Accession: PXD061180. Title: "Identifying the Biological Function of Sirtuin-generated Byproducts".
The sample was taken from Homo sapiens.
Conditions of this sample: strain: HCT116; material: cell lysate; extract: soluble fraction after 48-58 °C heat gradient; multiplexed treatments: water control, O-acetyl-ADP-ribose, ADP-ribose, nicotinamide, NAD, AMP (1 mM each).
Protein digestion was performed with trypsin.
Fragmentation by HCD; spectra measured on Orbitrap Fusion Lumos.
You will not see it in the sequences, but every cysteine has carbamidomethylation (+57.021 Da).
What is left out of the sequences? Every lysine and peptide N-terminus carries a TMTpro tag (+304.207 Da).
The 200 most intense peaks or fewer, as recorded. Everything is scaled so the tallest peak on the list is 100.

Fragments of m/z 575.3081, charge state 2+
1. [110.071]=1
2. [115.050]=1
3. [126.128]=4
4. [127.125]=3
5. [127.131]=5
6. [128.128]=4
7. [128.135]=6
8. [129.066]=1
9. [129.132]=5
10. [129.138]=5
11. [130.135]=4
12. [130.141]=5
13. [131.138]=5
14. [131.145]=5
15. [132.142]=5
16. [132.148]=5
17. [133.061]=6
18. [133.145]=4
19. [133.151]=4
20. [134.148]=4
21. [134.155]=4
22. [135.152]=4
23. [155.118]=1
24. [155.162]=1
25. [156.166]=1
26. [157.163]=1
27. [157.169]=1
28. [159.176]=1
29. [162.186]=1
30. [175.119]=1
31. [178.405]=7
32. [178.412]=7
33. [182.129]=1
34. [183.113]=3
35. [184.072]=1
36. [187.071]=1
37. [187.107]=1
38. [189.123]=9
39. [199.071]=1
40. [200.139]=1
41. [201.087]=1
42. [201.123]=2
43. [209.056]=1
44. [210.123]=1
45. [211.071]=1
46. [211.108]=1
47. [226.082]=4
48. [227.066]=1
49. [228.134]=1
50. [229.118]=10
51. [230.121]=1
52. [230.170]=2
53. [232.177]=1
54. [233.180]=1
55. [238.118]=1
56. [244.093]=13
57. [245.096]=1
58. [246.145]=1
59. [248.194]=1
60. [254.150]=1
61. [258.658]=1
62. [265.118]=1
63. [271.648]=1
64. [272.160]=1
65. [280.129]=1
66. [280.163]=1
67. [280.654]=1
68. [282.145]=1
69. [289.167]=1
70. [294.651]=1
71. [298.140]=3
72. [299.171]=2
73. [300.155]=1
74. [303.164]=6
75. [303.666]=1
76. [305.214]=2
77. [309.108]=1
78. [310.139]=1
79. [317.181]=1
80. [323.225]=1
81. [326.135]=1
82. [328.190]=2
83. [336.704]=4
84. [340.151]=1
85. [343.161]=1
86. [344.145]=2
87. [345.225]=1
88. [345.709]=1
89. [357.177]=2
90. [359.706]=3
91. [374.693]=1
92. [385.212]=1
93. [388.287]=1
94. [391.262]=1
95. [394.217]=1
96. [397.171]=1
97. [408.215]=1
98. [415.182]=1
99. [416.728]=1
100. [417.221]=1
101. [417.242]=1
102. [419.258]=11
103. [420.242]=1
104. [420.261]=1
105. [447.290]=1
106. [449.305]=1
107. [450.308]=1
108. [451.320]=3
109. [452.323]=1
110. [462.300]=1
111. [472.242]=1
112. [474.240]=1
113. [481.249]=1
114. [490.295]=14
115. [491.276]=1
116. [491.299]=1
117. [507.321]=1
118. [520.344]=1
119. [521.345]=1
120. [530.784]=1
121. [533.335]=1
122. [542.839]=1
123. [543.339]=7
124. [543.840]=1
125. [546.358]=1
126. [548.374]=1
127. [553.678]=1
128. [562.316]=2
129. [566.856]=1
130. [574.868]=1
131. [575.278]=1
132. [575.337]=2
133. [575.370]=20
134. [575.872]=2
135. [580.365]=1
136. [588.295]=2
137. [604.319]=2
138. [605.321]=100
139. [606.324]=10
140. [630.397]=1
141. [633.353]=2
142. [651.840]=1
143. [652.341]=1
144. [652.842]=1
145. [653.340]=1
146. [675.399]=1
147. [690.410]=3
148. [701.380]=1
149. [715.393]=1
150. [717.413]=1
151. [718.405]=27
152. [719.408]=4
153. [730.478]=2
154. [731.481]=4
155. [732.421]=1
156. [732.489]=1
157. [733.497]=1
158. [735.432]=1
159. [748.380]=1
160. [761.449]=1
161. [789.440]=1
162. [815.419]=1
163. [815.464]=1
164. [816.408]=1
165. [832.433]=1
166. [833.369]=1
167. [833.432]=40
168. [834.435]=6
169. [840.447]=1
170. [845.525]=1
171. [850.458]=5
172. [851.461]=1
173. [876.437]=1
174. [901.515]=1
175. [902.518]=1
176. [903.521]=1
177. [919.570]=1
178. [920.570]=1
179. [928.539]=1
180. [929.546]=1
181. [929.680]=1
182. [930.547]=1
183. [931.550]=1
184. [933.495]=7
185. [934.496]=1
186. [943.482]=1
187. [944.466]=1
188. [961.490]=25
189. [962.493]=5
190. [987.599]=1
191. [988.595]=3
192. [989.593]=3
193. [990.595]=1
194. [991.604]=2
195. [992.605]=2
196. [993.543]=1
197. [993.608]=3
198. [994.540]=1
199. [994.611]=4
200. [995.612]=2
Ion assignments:
- 189.123: y(2)
- 317.181: y(3)
- 419.258: b(1)
- 490.295: b(2)
- 605.321: b(3)
- 718.405: b(4)
- 833.432: b(5)
- 961.490: b(6)
- 299.171: y(3)-H2O
- 300.155: y(3)-NH3
- 415.182: y(4)-NH3
- 588.295: b(3)-NH3
- 701.380: b(4)-NH3
- 815.419: b(5)-H2O
- 816.408: b(5)-NH3
- 943.482: b(6)-H2O
- 944.466: b(6)-NH3
- 391.262: a(1)
- 462.300: a(2)
- 690.410: a(4)
- 933.495: a(6)
- 187.071: internal AD
- 200.139: internal QV-CO
- 201.123: internal DI-CO
- 228.134: internal QV
- 229.118: internal DI
- 244.093: internal DQ
- 343.161: internal DQV
- 344.145: internal DID
- 357.177: internal IDQ
- 305.214: whole tag
- 126.128: tag reporter
- 127.125: tag reporter
- 127.131: tag reporter
- 128.128: tag reporter
- 128.135: tag reporter
- 129.132: tag reporter
- 129.138: tag reporter
- 130.135: tag reporter
- 130.141: tag reporter
- 131.138: tag reporter
- 131.145: tag reporter
- 132.142: tag reporter
- 132.148: tag reporter
- 133.145: tag reporter
- 133.151: tag reporter
- 134.148: tag reporter
- 134.155: tag reporter
- 135.152: tag reporter
- 230.121: internal DI 13C
- 245.096: internal DQ 13C
- 420.261: b(1) 13C
- 491.299: b(2) 13C
- 606.324: b(3) 13C
- 719.408: b(4) 13C
- 834.435: b(5) 13C
- 934.496: a(6) 13C
- 962.493: b(6) 13C
Best hit: NADIDQVA - 99%
Mods: only the fixed ones
Error: +1.6 ppm
Matched intensity: 68%
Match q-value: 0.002
Source protein: Trimethylguanosine synthase (TGS1, Q96RS0)
Protein positions: 808-815
Protein's organism: Homo sapiens
Precursor neutral mass: 1148.602 Da
Order not shown by the fragments: V7-A8